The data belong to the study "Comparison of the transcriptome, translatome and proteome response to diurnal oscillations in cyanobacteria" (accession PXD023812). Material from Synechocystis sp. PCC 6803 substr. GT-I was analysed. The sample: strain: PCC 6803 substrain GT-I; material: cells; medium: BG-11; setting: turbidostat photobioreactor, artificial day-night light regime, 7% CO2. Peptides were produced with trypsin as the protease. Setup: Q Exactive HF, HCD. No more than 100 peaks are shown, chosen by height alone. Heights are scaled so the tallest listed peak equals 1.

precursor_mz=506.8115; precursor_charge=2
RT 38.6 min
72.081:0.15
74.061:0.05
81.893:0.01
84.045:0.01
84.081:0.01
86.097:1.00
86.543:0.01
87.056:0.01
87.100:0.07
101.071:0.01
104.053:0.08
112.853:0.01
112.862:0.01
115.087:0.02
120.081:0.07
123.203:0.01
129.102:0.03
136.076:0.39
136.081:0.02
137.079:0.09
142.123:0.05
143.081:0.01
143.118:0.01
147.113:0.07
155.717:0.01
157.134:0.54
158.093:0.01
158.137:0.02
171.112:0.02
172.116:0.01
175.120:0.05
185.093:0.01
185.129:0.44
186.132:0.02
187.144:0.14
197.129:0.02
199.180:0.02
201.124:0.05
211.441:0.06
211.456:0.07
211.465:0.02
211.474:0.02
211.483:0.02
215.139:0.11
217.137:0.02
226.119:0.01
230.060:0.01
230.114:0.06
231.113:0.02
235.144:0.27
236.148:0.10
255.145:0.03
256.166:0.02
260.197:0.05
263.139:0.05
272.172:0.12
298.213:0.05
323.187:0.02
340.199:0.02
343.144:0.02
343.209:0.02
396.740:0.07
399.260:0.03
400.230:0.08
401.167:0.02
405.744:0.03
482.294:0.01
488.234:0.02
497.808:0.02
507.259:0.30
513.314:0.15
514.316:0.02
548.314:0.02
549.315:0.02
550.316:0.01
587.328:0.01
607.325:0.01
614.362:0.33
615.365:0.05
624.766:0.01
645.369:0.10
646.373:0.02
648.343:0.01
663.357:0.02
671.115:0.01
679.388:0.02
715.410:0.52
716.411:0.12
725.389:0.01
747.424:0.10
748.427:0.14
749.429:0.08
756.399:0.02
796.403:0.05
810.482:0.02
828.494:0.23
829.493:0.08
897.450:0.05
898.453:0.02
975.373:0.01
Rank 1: ALLTTLQPR
Assignment confidence: very high, 99%
Modified residues: none
Mass error: +0.8 ppm
Explained intensity: 57%
Backbone bonds with an ion: 7 of 8
From protein: cysteine desulfurase (nifS, Q55602)
Neutral mass: 1011.608 Da
Explained peaks: {"175.120": "y1", "272.172": "y2", "400.230": "y3", "513.314": "y4", "614.362": "y5", "715.410": "y6", "828.494": "y7", "185.129": "b2", "298.213": "b3", "399.260": "b4", "158.093": "y1-17", "255.145": "y2-17", "810.482": "y7-18", "405.744": "y7-18^2", "482.294": "b5-18", "157.134": "a2", "497.808": "precursor-18^2", "187.144": "int LT-28", "197.129": "int LT-18", "215.139": "int LT", "226.119": "int QP", "74.061": "imm T", "84.045": "imm Q-17", "86.097": "imm L/I", "101.071": "imm Q", "87.100": "imm L/I M+1", "158.137": "a2 M+1", "186.132": "b2 M+1", "514.316": "y4 M+1", "615.365": "y5 M+1", "716.411": "y6 M+1", "829.493": "y7 M+1"}